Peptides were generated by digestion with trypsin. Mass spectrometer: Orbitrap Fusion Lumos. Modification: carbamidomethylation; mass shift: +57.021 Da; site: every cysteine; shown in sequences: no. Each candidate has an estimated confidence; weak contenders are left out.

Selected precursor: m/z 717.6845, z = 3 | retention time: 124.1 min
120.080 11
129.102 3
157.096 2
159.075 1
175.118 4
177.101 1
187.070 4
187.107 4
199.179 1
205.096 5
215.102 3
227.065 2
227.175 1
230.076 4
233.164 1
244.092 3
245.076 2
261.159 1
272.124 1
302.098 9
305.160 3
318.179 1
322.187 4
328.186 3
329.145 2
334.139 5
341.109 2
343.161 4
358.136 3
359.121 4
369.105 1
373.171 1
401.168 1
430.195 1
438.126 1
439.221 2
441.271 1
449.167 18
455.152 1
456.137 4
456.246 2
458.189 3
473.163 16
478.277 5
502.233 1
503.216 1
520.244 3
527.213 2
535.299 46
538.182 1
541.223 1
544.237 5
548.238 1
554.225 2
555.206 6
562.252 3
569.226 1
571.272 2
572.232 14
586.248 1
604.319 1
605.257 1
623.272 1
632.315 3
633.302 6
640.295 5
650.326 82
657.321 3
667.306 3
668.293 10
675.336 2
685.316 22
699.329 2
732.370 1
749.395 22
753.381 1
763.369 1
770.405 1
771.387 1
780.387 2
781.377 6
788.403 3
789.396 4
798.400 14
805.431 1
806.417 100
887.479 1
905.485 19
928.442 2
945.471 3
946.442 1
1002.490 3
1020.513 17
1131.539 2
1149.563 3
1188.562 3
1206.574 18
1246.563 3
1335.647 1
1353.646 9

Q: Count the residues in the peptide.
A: Residues: 20.

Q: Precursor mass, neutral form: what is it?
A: The neutral mass is 2150.032 Da, from (m/z − 1.00728) × 3.

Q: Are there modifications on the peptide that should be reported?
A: Yes, deamidation on N15.

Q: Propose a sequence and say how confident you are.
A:
* NDQDVLIFGEDVGVN[Deamidated]GGVFR: very high

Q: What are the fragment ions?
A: 120.080 = immonium F | 129.102 = int(VG-28) | 157.096 = int(VG) | 159.075 = int(GE-28) | 175.118 = y1 | 177.101 = int(FG-28) | 187.070 = int(GE) | 187.107 = int(DV-28) | 199.179 = int(LI-28) | 205.096 = int(FG) | 215.102 = int(DV) | 227.065 = int(ED-18) | 227.175 = int(LI) | 230.076 = b2 | 233.164 = int(IF-28) | 244.092 = int(DQ) | 245.076 = int(ED) | 261.159 = int(IF) | 272.124 = int(DVG) | 302.098 = int(GED) | 305.160 = y2-17 | 318.179 = int(IFG) | 322.187 = y2 | 328.186 = int(DVL) | 329.145 = int(GVN[Deamidated]G) | 334.139 = int(FGE) | 341.109 = b3-17 | 343.161 = int(QDV) | 358.136 = b3 | 359.121 = int(DQD) | 401.168 = int(GEDV) | 441.271 = int(DVLI) | 449.167 = int(FGED) | 455.152 = b4-18 | 456.137 = b4-17 | 456.246 = int(QDVL) | 458.189 = int(DQDV) | 473.163 = b4 | 478.277 = y4 | 535.299 = y5 | 544.237 = a5 | 554.225 = b5-18 | 555.206 = b5-17 | 572.232 = b5 | 633.302 = y6-17 | 650.326 = y6 | 657.321 = a6 | 667.306 = b6-18 | 668.293 = b6-17 | 685.316 = b6 | 732.370 = y7-17 | 749.395 = y7 | 770.405 = a7 | 780.387 = b7-18 | 781.377 = b7-17 | 789.396 = y8-17 | 798.400 = b7 | 806.417 = y8 | 905.485 = y9 | 928.442 = b8-17 | 945.471 = b8 | 1002.490 = b9 | 1020.513 = y10 | 1131.539 = b10 | 1149.563 = y11 | 1188.562 = y12-18 | 1206.574 = y12 | 1246.563 = b11 | 1353.646 = y13

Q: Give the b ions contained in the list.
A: b2, b3, b4, b5, b6, b7, b8, b9, b10 and b11.

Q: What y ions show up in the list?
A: y1, y2, y4, y5, y6, y7, y8, y9, y10, y11, y12 and y13.